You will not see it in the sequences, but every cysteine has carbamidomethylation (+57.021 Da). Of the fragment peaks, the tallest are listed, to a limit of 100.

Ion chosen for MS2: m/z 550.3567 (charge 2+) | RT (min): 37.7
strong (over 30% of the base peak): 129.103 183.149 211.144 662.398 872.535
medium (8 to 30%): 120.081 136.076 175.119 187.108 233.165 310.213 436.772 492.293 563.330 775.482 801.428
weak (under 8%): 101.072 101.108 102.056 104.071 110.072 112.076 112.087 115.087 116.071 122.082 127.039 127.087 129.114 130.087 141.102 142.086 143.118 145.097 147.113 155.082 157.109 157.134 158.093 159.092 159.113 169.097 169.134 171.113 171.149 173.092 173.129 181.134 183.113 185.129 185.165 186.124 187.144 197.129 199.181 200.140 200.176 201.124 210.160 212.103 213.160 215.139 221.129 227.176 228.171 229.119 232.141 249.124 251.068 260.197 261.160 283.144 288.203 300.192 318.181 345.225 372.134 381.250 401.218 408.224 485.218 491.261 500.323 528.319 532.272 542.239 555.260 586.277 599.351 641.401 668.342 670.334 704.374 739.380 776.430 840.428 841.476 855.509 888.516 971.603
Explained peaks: 175.12 = y1 +R | 232.14 = y2 +G | 345.23 = y3 +I | 492.29 = y4 +F | 563.33 = y5 +A | 662.40 = y6 +V | 775.48 = y7 +L | 872.54 = y8 +P | 436.77 = y8^2 | 971.60 = y9 +V | 228.17 = b2 +KV | 157.11 = y1-H2O | 158.09 = y1-NH3 | 855.51 = y8-NH3 | 210.16 = b2-H2O | 211.14 = b2-NH3 | 101.11 = a1 | 200.18 = a2 | 143.12 = int VA-CO | 169.13 = int VP-CO | 171.11 = int VA | 185.17 = int LV-CO | 197.13 = int VP | 213.16 = int LV | 233.17 = int FI-CO | 261.16 = int FI | 310.21 = int VPL | 318.18 = int VAF | 381.25 = int PLVA | 528.32 = int PLVAF | 641.40 = int PLVAFI | 112.09 = immonium R-NH3 | 120.08 = immonium F | 129.11 = immonium R
Top hit: KVPLVAFIGR
Match confidence: confident
PTMs: none | Share of listed intensity explained: 52% | Bonds covered: 9 of 9 | Measured neutral mass: 1098.699 Da

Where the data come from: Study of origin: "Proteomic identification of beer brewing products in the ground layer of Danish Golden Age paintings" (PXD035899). Sample conditions: material: painting ground layer (canvas). The sample was digested using trypsin. Measured on Q Exactive HF (HCD).